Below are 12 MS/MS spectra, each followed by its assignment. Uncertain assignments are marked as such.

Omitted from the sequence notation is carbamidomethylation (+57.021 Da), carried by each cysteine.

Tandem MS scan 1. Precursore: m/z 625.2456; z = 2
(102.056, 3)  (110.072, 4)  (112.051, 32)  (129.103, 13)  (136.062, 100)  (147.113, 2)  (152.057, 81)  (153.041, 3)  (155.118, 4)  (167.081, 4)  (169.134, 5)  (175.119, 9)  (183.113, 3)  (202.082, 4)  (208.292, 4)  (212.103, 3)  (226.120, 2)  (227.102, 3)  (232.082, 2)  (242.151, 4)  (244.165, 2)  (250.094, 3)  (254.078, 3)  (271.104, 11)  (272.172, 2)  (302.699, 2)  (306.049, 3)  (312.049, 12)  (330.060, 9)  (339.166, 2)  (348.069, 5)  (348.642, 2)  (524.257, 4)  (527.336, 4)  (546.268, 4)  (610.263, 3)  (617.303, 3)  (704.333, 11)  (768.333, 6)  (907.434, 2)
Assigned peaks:
m/z 175.119: y1
m/z 610.263: y6
m/z 768.333: y8
m/z 202.082: b2
m/z 617.303: y7-CH4SO
m/z 704.333: y8-CH4SO
m/z 271.104: b3-H3PO4
Candidates:
- SNS[+79.9663]ISASSGM[+15.9949]GR, strong, 85%
- S[+79.9663]NSISASSGM[+15.9949]GR, very weak, 5%
These differ only in where the modification sits.
Elemental formula: C43H77N16O23PS
Monoisotopic mass: 1248.4806 Da
Error: -3.1 ppm
Backbone bonds with an ion: 4 of 11
Measured neutral mass: 1248.477 Da
Order taken from the database: S1-N2, S3-I4, S5-A6, S7-G11

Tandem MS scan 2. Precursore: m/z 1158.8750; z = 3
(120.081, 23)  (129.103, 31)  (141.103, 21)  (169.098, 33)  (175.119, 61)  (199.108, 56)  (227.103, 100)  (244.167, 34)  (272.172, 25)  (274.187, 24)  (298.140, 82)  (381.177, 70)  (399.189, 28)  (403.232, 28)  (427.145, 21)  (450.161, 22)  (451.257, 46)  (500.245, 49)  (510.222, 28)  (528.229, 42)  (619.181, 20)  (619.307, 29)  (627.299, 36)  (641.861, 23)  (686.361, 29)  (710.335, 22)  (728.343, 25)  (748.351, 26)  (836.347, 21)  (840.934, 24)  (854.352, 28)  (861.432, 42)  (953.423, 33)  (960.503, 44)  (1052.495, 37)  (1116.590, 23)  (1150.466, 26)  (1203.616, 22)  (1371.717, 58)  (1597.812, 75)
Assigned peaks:
m/z 175.119: y1
m/z 274.187: y2
m/z 403.232: y3
m/z 619.307: y5
m/z 748.351: y6
m/z 861.432: y7
m/z 960.503: y8
m/z 1116.590: y10
m/z 1203.616: y11
m/z 1371.717: y13
m/z 686.361: y13^2+
m/z 1597.812: y15
m/z 1150.466: b11
m/z 500.245: y4-H2O
m/z 840.934: y16-H2O^2+
m/z 619.181: b6-H2O
m/z 854.352: b9-H3PO4
m/z 953.423: b10-H3PO4
m/z 1052.495: b11-H3PO4
m/z 141.103: PA-CO internal
m/z 169.098: PA internal
m/z 199.108: TP internal
m/z 227.103: PE internal
m/z 298.140: PEA internal
m/z 399.189: PEAT internal
m/z 528.229: PEATE internal
m/z 627.299: PEATEV internal
Candidates:
- EGDS[+79.9663]PASEVVVPEATEVTPEPASGVVLETDEVR, strong, 85%
Elemental formula: C144H233N36O61P
Monoisotopic mass: 3473.5975 Da
Error: +1.6 ppm
Backbone bonds with an ion: 12 of 32
Measured neutral mass: 3473.603 Da
Order taken from the database: E1-V11, P12-T18, P19-E20, P21-A22, G24-V25, T29-D30

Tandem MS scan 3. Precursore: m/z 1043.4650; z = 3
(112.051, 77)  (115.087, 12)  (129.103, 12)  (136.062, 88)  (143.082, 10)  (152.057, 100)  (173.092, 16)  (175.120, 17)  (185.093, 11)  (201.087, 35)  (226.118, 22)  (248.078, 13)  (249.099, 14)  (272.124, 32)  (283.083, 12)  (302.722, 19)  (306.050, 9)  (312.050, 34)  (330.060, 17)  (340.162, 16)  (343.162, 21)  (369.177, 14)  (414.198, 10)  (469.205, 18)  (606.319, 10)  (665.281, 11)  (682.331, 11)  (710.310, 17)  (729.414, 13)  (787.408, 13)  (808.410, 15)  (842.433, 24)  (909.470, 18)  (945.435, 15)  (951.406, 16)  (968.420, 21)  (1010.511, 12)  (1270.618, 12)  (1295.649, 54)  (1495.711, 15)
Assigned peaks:
m/z 175.120: y1
m/z 606.319: y5
m/z 808.410: y7
m/z 909.470: y8
m/z 1010.511: y9
m/z 1295.649: y12
m/z 1495.711: y14
m/z 249.099: b2-NH3
m/z 968.420: b10-H3PO4
Candidates:
- QHFES[+79.9663]AAGSAPQNEVAEPSTTTTTTTTQR, weak, 45%
- QHFESAAGS[+79.9663]APQNEVAEPSTTTTTTTTQR, weak, 45%
These differ only in where the modification sits.
Measured neutral mass: 3127.373 Da

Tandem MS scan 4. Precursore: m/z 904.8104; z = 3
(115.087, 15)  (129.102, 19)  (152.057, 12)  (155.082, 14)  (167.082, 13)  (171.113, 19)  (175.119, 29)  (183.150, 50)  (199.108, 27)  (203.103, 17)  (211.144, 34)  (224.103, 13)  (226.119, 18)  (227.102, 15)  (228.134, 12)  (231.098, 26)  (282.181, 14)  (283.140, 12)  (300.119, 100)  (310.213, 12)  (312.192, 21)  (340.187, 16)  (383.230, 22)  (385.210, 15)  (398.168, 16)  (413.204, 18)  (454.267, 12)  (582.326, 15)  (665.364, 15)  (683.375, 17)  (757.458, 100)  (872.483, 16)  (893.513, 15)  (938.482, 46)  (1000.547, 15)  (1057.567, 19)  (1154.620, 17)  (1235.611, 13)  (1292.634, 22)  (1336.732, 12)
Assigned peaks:
m/z 175.119: y1
m/z 757.458: y7
m/z 872.483: y8
m/z 1000.547: y10
m/z 1057.567: y11
m/z 1154.620: y12
m/z 199.108: b2
m/z 312.192: b3
m/z 383.230: b4
m/z 454.267: b5
m/z 582.326: b7
m/z 683.375: b8
m/z 893.513: b10
m/z 1336.732: y14-H3PO4
m/z 665.364: b8-H2O
m/z 171.113: a2
m/z 155.082: PG internal
m/z 183.150: PI-CO internal
m/z 203.103: TT internal
m/z 211.144: PI internal
m/z 228.134: VQ internal
m/z 282.181: PIA internal
m/z 283.140: PGGA internal
m/z 310.213: PIV internal
m/z 398.168: PGGAD internal
Candidates:
- TPIAAGATPIVQSALS[+79.9663]PGGADPTTAVLR, strong, 85%
Elemental formula: C115H195N32O41P
Monoisotopic mass: 2711.3895 Da
Error: +7.3 ppm
Backbone bonds with an ion: 13 of 27
Measured neutral mass: 2711.409 Da
Order taken from the database: T1-P2, G6-A7, P9-I10, V11-S16, G19-A20, P22-L27

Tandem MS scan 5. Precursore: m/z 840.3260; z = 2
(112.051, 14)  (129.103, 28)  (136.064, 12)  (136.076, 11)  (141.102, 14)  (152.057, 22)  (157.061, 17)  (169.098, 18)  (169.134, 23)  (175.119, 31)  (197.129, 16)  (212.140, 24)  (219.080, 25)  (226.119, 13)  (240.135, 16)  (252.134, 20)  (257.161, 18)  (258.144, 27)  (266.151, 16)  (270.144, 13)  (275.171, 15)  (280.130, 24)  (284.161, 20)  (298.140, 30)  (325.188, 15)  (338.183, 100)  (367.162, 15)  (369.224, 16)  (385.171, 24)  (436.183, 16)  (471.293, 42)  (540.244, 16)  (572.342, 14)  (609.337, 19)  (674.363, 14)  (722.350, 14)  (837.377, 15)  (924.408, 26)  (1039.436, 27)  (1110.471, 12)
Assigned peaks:
m/z 175.119: y1
m/z 338.183: y2
m/z 540.244: y4
m/z 298.140: b3
m/z 385.171: b4
m/z 436.183: y3-NH3
m/z 722.350: y6-H3PO4
m/z 837.377: y7-H3PO4
m/z 924.408: y8-H3PO4
m/z 1039.436: y9-H3PO4
m/z 1110.471: y10-H3PO4
m/z 280.130: b3-H2O
m/z 367.162: b4-H2O
m/z 270.144: a3
m/z 136.076: imm. Y
Candidates:
- [-17.0265]-QSVSSADSDS[+79.9663]LSDYR, strong, 95%
Elemental formula: C64H99N18O33P
Monoisotopic mass: 1678.6360 Da
Error: +0.9 ppm
Backbone bonds with an ion: 5 of 14
Measured neutral mass: 1678.637 Da
Order taken from the database: Q1-V3, S5-L11, S12-D13

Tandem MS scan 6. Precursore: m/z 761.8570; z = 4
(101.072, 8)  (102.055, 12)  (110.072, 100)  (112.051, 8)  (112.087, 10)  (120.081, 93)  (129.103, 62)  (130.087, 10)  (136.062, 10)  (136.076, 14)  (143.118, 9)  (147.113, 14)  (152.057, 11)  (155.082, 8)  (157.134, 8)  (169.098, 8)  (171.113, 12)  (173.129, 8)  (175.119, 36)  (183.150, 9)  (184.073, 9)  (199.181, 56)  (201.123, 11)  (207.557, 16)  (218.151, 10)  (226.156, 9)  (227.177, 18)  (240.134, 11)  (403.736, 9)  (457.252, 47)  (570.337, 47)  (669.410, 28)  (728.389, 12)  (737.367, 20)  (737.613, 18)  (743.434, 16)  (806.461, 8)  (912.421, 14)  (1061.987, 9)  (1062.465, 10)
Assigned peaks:
m/z 175.119: y1
m/z 457.252: y4
m/z 570.337: y5
m/z 669.410: y6
m/z 806.461: y7
m/z 403.736: y7^2+
m/z 912.421: b18-H3PO4^2+
m/z 737.367: prec-H3PO4^4+
m/z 143.118: GI-CO internal
m/z 169.098: PA internal
m/z 171.113: GI internal
m/z 102.055: imm. E
m/z 110.072: imm. H
m/z 112.087: imm. R-NH3
m/z 120.081: imm. F
m/z 737.613: prec-H3PO4^4+ isotope
Candidates:
- TDS[+79.9663]DRAAAFGIGRPSSHDESTHVLPANR, very weak, 35%
- T[+79.9663]DSDRAAAFGIGRPSSHDESTHVLPANR, very weak, 10%
- TDSDRAAAFGIGRPSS[+79.9663]HDESTHVLPANR, very weak, 5%
- TDSDRAAAFGIGRPS[+79.9663]SHDESTHVLPANR, very weak, 5%
These differ only in where the modification sits.
Measured neutral mass: 3043.399 Da

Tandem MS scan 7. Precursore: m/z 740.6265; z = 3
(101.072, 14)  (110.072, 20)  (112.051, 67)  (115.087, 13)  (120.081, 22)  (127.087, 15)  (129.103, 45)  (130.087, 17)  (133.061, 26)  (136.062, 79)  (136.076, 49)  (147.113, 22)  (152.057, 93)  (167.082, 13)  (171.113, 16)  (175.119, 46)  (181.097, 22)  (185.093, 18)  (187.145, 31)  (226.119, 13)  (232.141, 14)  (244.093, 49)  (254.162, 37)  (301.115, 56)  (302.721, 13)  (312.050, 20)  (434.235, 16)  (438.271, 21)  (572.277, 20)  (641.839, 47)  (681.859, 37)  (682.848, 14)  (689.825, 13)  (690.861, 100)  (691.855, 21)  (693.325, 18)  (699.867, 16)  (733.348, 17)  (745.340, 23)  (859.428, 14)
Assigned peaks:
m/z 175.119: y1
m/z 434.235: y4
m/z 244.093: b2
m/z 301.115: b3
m/z 101.072: imm. Q
m/z 110.072: imm. H
m/z 120.081: imm. F
Candidates:
- DQGFPT[+79.9663]PTTS[+79.9663]PTHGSDTSAR, very weak, 30%
- DQGFPTPTTS[+79.9663]PT[+79.9663]HGSDTSAR, very weak, 10%
- DQGFPTPTT[+79.9663]S[+79.9663]PTHGSDTSAR, very weak, 10%
- DQGFPT[+79.9663]PTT[+79.9663]SPTHGSDTSAR, very weak, 10%
These differ only in where the modification sits.
Measured neutral mass: 2218.858 Da

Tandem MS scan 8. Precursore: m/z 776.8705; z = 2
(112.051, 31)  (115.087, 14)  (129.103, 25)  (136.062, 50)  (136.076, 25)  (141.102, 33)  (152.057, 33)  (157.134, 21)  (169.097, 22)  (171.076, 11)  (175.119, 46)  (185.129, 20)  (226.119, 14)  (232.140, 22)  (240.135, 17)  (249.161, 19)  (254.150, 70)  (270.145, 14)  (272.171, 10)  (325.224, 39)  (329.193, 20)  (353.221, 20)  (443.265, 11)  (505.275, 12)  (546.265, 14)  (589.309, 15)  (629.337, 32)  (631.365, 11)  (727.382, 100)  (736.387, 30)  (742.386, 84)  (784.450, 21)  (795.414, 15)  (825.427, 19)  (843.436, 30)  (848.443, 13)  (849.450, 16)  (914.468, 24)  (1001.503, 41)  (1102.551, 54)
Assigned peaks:
m/z 175.119: y1
m/z 232.140: y2
m/z 546.265: y5
m/z 742.386: y7
m/z 843.436: y8
m/z 914.468: y9
m/z 1001.503: y10
m/z 1102.551: y11
m/z 185.129: b2
m/z 825.427: y8-H2O
m/z 254.150: b3-H3PO4
m/z 353.221: b4-H3PO4
m/z 157.134: a2
m/z 270.145: ATP internal
Candidates:
- ALS[+79.9663]VTSATPVANEGR, very strong, 99%
Elemental formula: C61H106N19O26P
Monoisotopic mass: 1551.7294 Da
Error: -1.9 ppm
Backbone bonds with an ion: 9 of 14
Measured neutral mass: 1551.726 Da
Order taken from the database: A1-L2, S3-V4, P9-V10, A11-E13

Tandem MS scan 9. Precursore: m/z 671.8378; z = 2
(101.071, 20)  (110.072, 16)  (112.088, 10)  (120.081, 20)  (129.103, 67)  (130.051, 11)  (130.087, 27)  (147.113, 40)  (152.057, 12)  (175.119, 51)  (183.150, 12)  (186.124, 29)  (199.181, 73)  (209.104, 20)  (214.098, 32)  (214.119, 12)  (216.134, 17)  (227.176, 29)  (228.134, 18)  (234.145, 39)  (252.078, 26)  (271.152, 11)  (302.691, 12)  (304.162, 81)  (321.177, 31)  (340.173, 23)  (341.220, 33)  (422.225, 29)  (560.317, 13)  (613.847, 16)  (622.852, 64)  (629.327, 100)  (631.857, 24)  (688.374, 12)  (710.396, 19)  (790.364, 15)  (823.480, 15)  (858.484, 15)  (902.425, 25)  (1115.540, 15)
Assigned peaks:
m/z 147.113: y1
m/z 234.145: y2
m/z 321.177: y3
m/z 422.225: y4
m/z 271.152: b2
m/z 129.103: y1-H2O
m/z 130.087: y1-NH3
m/z 216.134: y2-H2O
m/z 340.173: b3-H3PO4
m/z 710.396: b7-H3PO4
m/z 790.364: b7-H2O
m/z 823.480: b8-H3PO4
m/z 622.852: prec-H3PO4^2+
m/z 112.088: imm. R-NH3
Candidates:
- RNS[+79.9663]GISLLTSSK, moderate, 80%
- RNSGIS[+79.9663]LLTSSK, very weak, 15%
These differ only in where the modification sits.
Measured neutral mass: 1341.661 Da

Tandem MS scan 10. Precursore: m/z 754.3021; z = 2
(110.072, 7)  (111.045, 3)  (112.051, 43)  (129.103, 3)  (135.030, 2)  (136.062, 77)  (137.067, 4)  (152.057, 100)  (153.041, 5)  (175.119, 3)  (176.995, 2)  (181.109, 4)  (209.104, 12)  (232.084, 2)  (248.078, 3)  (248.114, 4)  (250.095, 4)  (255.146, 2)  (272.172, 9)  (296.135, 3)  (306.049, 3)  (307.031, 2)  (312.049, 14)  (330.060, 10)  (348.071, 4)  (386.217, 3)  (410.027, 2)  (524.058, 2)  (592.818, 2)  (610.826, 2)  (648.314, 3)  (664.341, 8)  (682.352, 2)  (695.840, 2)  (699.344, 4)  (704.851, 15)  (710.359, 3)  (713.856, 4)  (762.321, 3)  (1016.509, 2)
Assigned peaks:
m/z 175.119: y1
m/z 272.172: y2
m/z 762.321: y6
m/z 209.104: b2
m/z 296.135: b3
m/z 255.146: y2-NH3
m/z 664.341: y6-H3PO4
m/z 648.314: b7-H3PO4
m/z 181.109: a2
m/z 110.072: imm. H
Candidates:
- HASPTAT[+79.9663]PPES[+79.9663]PR, weak, 50%
- HASPT[+79.9663]ATPPES[+79.9663]PR, very weak, 20%
- HAS[+79.9663]PTATPPES[+79.9663]PR, very weak, 15%
These differ only in where the modification sits.
Measured neutral mass: 1506.590 Da

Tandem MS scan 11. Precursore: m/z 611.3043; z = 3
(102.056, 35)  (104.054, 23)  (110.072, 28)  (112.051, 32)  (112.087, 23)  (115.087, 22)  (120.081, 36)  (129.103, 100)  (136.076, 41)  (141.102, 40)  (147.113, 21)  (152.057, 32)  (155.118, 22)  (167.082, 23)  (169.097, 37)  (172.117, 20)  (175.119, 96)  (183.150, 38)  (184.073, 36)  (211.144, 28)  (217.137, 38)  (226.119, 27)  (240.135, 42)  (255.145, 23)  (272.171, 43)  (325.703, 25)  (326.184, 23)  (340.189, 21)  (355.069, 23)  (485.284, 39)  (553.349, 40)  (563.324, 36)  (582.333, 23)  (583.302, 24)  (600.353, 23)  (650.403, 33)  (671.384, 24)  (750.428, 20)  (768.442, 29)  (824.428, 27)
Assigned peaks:
m/z 175.119: y1
m/z 272.171: y2
m/z 600.353: y6
m/z 671.384: y7
m/z 768.442: y8
m/z 255.145: y2-NH3
m/z 582.333: y6-H2O
m/z 750.428: y8-H2O
m/z 141.102: b3-H2O^2+
m/z 226.119: PAG internal
m/z 340.189: ELP internal
m/z 102.056: imm. E
m/z 112.087: imm. R-NH3
Candidates:
- LGKGPSS[+79.9663]DELPAGLASPR, weak, 45%
- LGKGPS[+79.9663]SDELPAGLASPR, weak, 40%
These differ only in where the modification sits.
Measured neutral mass: 1830.891 Da

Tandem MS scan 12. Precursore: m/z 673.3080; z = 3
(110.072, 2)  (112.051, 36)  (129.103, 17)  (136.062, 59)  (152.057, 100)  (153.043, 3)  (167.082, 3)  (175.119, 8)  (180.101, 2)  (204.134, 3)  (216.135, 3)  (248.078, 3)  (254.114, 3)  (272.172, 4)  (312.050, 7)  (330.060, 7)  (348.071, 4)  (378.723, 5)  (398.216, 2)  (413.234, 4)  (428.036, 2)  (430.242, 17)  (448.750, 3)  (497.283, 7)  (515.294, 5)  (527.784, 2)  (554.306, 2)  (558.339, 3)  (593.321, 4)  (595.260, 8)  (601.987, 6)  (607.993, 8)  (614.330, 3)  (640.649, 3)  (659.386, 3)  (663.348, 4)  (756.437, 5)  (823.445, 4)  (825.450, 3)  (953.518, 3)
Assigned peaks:
m/z 175.119: y1
m/z 430.242: y4
m/z 558.339: y5
m/z 659.386: y6
m/z 756.437: y7
m/z 378.723: y7^2+
m/z 595.260: b5
m/z 413.234: y8-H3PO4^2+
m/z 448.750: y9-H3PO4^2+
m/z 953.518: y10-H3PO4
m/z 527.784: y11-H3PO4^2+
m/z 663.348: y14-H3PO4^2+
m/z 398.216: b4-H3PO4
m/z 497.283: b5-H3PO4
m/z 640.649: prec-H3PO4^3+
Candidates:
- RTS[+79.9663]AVPSSTGAS[+79.9663]PTKPSAR, weak, 60%
- RT[+79.9663]SAVPSSTGAS[+79.9663]PTKPSAR, very weak, 35%
These differ only in where the modification sits.
Measured neutral mass: 2016.902 Da

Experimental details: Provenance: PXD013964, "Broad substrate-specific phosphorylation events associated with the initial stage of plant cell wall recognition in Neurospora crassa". The sample derives from Neurospora crassa. Enzymatic digestion was performed using trypsin. Instrument of acquisition: Q Exactive.